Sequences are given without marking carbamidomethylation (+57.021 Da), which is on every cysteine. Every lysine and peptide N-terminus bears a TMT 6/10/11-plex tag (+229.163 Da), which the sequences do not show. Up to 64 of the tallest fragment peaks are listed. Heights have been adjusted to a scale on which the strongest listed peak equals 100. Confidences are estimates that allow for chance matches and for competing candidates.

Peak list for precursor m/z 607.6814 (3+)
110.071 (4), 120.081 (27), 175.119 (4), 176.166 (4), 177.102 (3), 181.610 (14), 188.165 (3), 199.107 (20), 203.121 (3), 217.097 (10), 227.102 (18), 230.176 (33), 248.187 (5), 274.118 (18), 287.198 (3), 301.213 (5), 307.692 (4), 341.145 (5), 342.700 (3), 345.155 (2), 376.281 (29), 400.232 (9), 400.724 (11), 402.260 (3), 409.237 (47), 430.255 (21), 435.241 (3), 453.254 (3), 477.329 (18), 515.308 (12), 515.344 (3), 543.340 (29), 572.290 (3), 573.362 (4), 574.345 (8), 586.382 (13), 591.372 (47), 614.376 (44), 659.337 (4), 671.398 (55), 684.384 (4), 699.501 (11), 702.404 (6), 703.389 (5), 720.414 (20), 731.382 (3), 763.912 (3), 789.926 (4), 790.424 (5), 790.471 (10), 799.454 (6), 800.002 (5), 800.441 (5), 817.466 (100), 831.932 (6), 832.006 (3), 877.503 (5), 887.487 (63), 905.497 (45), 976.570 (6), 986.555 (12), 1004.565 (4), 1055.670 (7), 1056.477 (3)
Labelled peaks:
376.281	y1
477.329	y2
591.372	y3
720.414	y4
817.466	y5
409.237	y5²⁺
301.213	b1
430.255	b2
543.340	b3
614.376	b4
671.398	b5
905.497	b7
1004.565	b8
573.362	y3-H2O
574.345	y3-NH3
702.404	y4-H2O
703.389	y4-NH3
799.454	y5-H2O
400.232	y5-H2O²⁺
400.724	y5-NH3²⁺
887.487	b7-H2O
986.555	b8-H2O
402.260	a2
515.344	a3
586.382	a4
877.503	a7
976.570	a8
199.107	int(PE-CO)
227.102	int(PE)
120.081	F immonium
Leading candidate: AELAGFSVPENTK [very strong]
Modified residues: only the fixed ones | Formula: C76[13C]8H135N17[15N]2O25 | Theoretical neutral mass: 1820.0086 Da | Precursor mass error: +7.6 ppm | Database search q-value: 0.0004 | Species: Escherichia coli | Peptide ends: one end was not made by the enzyme | Order not shown by the fragments: F6-S7

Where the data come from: The sample material stems from Escherichia coli. Protease used: trypsin. Spectra were recorded on Orbitrap Fusion using HCD fragmentation.